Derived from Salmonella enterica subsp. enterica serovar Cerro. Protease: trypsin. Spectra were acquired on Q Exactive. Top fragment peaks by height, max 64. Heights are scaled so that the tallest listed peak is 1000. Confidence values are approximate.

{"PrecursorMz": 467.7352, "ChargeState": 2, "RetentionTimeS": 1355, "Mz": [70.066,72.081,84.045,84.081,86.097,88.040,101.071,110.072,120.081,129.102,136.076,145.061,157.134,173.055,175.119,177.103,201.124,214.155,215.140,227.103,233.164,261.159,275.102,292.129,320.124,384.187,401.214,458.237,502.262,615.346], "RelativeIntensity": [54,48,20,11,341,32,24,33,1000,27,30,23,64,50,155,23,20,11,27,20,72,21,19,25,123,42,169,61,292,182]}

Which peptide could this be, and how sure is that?
DGFITPER - high, 98%

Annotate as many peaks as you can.
- imm(F), 120.081
- imm(L/I), 86.097
- y4, 502.262
- y5, 615.346
- y3, 401.214
- y1, 175.119
- b3, 320.124
- internal-FI-CO, 233.164
- imm(P), 70.066
- b2, 173.055
- y3-NH3, 384.187
- a1, 88.040
- internal-IT, 215.140
- a3, 292.129
- a2, 145.061
- internal-FI, 261.159
- internal-PE, 227.103
- imm(E-H2O), 84.045